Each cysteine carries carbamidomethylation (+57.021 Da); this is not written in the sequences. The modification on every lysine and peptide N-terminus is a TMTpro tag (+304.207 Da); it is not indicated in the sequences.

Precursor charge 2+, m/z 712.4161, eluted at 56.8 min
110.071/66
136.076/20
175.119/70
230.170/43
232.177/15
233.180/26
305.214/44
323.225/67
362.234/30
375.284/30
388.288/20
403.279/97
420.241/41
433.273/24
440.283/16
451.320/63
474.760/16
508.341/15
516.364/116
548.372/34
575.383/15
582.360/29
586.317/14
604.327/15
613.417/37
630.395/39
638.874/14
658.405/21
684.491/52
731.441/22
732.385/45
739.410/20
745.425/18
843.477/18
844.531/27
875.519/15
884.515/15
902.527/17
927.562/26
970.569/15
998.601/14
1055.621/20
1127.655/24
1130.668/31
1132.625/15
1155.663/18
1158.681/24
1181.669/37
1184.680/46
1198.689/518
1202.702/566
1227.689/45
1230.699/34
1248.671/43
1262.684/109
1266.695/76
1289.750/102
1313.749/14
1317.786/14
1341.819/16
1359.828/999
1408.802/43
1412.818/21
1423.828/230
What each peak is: 175.119 -> y1 | 630.395 -> y6 | 731.441 -> y7 | 844.531 -> y8 | 362.234 -> b1 | 433.273 -> b2 | 927.562 -> y9-CH4SO | 998.601 -> y10-CH4SO | 902.527 -> b7-CH4SO | 1423.828 -> p | 305.214 -> tag ion
Likeliest peptide: GAM[Oxidation]LTATVLAR (90%)
Modifications: oxidation on M3
Calculated monoisotopic mass: 1422.8189 Da
Precursor mass error: -0.9 ppm
Share of listed intensity explained: 12%
Protein match: Intercellular adhesion molecule 5 (Icam5, D4A435)
Residues: 178-188
Taxon: Rattus norvegicus
Measured neutral mass: 1422.818 Da

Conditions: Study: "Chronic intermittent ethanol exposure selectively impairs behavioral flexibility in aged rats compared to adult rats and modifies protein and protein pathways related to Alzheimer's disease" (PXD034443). The sample originates from Rattus norvegicus. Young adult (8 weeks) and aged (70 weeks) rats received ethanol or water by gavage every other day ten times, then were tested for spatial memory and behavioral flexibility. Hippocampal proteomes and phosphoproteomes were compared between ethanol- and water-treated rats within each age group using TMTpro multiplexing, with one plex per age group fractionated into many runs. Sample conditions: material: hippocampus; time: aged (70 weeks old at start); tmt mix: ethanol gavage and water gavage rats; fraction: 16. The enzyme used for digestion was trypsin. Spectra were acquired on Q Exactive HF.